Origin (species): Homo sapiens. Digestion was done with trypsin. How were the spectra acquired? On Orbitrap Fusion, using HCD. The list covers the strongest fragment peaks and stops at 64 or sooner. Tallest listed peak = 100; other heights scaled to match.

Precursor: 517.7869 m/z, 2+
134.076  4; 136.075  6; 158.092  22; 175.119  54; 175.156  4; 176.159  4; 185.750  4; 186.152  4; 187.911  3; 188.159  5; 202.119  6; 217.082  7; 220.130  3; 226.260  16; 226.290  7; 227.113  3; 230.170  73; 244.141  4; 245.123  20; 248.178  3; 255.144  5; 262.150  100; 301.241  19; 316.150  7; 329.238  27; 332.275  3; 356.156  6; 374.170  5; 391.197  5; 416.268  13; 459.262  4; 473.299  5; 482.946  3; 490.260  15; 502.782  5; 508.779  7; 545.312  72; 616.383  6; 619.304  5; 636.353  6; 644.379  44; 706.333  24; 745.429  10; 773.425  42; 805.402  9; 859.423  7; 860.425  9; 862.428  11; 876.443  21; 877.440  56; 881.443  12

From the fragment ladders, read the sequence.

With m/z 517.7869 and charge 2+, the precursor has a neutral mass of 1033.559 Da.

Starting from water plus a proton (19.018), the y series reads from the C-terminus:
y1 175.119: +156.101 = R
y2 262.150: +87.031 = S
y3 391.197: +129.047 = E
y4 490.260: +99.063 = V
y5 619.304: +129.044 = E
y6 706.333: +87.029 = S
How far from the last y ion to MH+? 328.23 = V with the terminal +229.16

Reading the b ions from the N-terminus, with a proton (1.007) as the start:
b1 329.238: +328.231 = V with the terminal +229.16
b2 416.268: +87.030 = S
b3 545.312: +129.044 = E
b4 644.379: +99.067 = V
b5 773.425: +129.046 = E
Gap between the last b ion and the whole peptide (MH+, less water): 243.13 = a mass that would fit R + S

Match: (tmt)-VSEVESR, calculated mass 1033.561 Da.

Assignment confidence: 0.99
Peak assignments: 262.150 y2; 230.170 tag ion; 545.312 b3; 175.119 y1; 644.379 b4; 773.425 b5; 329.238 b1; 706.333 y6; 158.092 y1-NH3; 245.123 y2-NH3; 301.241 a1; 490.260 y4; 416.268 b2; 745.429 a5; 508.779 prec-H2O^2+; 217.082 internal-SE; 316.150 internal-SEV; 616.383 a4; 391.197 y3; 619.304 y5; 374.170 y3-NH3; 244.141 y2-H2O